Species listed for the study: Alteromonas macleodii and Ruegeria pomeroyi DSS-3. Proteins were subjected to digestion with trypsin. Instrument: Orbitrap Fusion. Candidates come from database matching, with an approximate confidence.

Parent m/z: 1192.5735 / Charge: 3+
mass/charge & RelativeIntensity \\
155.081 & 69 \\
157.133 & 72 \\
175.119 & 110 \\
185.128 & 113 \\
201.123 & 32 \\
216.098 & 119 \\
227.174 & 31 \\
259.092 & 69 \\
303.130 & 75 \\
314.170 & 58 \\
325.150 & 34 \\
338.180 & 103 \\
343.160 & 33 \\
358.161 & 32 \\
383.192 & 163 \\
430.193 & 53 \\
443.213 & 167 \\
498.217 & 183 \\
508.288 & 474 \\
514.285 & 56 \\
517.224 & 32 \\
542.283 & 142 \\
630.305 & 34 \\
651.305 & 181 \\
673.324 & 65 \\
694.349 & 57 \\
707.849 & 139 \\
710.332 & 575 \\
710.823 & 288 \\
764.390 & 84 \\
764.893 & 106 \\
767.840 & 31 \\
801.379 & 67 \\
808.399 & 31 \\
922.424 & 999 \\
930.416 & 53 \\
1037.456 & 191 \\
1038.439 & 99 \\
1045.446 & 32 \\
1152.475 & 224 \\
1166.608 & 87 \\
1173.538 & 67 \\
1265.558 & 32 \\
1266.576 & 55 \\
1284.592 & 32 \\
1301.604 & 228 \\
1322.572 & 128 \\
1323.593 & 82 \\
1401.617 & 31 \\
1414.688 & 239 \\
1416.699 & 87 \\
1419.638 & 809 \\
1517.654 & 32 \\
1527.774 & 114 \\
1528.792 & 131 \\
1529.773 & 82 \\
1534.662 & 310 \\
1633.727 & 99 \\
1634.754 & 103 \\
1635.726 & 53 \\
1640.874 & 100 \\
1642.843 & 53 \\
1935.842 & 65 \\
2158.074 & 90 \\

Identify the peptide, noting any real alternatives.
* ALEEVMQEDKQILLSSQVDPGIDDPDSDGIYR (confidence 0.99)

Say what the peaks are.
155.081 → PG internal
157.133 → a2
175.119 → y1
185.128 → b2
201.123 → LS internal
216.098 → SQ internal
227.174 → IL internal
259.092 → EE internal
303.130 → SSQ internal
314.170 → b3
338.180 → y2
343.160 → QVD internal
358.161 → EEV internal
383.192 → DPGI internal
430.193 → SQVD internal
443.213 → b4
498.217 → PGIDD internal
508.288 → y4
514.285 → a5
542.283 → b5
651.305 → b11++
673.324 → b6
707.849 → b12++
710.332 → y13++
764.390 → b13++
764.893 → b13++ isotope
767.840 → y14++
801.379 → b7
922.424 → y8
930.416 → b8
1037.456 → y9
1045.446 → b9
1152.475 → y10
1173.538 → b10
1265.558 → y11
1284.592 → b11-NH3
1301.604 → b11
1322.572 → y12
1401.617 → y13-H2O
1414.688 → b12
1419.638 → y13
1517.654 → y14-NH3
1527.774 → b13
1534.662 → y14
1633.727 → y15
1640.874 → b14
1935.842 → y18